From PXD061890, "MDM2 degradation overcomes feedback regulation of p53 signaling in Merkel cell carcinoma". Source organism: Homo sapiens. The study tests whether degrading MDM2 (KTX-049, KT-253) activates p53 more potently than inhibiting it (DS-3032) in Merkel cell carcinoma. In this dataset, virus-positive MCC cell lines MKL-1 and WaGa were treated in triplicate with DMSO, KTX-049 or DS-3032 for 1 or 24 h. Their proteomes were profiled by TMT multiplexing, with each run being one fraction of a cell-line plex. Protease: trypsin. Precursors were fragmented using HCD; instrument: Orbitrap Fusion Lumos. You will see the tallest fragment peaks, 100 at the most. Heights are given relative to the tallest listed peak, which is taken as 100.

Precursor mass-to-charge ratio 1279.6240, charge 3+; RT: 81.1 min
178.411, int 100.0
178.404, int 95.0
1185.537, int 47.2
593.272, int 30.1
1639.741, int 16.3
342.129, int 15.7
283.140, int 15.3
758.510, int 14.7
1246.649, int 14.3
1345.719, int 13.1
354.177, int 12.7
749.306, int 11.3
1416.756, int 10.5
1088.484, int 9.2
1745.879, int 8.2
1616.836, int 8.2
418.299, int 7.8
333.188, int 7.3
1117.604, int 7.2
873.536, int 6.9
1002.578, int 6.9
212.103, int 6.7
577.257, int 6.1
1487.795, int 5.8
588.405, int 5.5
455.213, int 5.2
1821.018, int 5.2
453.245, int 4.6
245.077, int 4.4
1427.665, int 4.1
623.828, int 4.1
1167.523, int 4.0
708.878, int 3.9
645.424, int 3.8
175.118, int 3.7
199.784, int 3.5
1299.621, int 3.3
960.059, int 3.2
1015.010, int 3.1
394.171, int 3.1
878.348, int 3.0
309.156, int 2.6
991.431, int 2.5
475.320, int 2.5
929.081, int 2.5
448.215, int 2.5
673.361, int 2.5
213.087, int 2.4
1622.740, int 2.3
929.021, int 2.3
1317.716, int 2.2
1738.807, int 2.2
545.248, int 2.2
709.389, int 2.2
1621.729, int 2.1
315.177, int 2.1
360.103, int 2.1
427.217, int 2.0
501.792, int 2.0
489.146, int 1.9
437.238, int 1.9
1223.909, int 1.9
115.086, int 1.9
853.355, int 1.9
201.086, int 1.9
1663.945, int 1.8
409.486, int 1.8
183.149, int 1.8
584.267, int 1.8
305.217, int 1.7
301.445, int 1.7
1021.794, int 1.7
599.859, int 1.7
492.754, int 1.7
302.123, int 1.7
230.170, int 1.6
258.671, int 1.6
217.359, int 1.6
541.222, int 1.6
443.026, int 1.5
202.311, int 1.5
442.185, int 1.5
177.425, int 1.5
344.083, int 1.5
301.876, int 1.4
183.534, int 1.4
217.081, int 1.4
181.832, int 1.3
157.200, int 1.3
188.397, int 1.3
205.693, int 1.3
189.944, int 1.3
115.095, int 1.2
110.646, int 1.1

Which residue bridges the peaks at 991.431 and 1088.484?
The separation is 97.053, consistent with proline (P) at residue mass 97.053.

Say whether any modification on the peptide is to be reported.
Yes, list a TMTpro tag on the N-terminus.

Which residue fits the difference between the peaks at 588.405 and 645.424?
The interval measures 57.019 and matches glycine (G), residue mass 57.021.

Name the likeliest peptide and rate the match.
(+304.21)-LGLGIDEDEVAAEEPNAAVPDEIPPLEGDEDASR (0.99)

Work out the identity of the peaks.
y1 175.118; y3 333.188; y4 448.215; y5 577.257; y7 749.306; y8 878.348; y9 991.431; y10 1088.484; y11 1185.537; y11++ 593.272; y13 1427.665; y15 1639.741; y16 1738.807; b1 418.299; b2 475.320; b3 588.405; b4 645.424; b5 758.510; b6 873.536; b7 1002.578; b8 1117.604; b9 1246.649; b10 1345.719; b11 1416.756; b12 1487.795; b13 1616.836; b14 1745.879; y3-H2O 315.177; y11-H2O 1167.523; y11-H2O++ 584.267; y15-H2O 1621.729; a10 1317.716; int. AE 201.086; int. PN 212.103; int. PD 213.087; int. DE-CO 217.081; int. DE 245.077; int. PNA 283.140; int. PDE 342.129; int. PNAA 354.177; int. DED 360.103; int. EIPP 437.238; int. PNAAV 453.245; int. PDEI 455.213; int. DEDE 489.146; intact tag 305.217; y15-H2O iso1 1622.740

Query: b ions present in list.
b1, b2, b3, b4, b5, b6, b7, b8, b9, b10, b11, b12, b13 and b14.

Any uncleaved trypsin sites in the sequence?
No site was missed.

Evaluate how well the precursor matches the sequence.
From the calculated m/z, 1279.6222, an error of +1.4 ppm follows.

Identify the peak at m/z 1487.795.
Ion: b12. m/z: 1487.795. Corresponds to the first 12 residues (LGLGIDEDEVAA), charge 1+.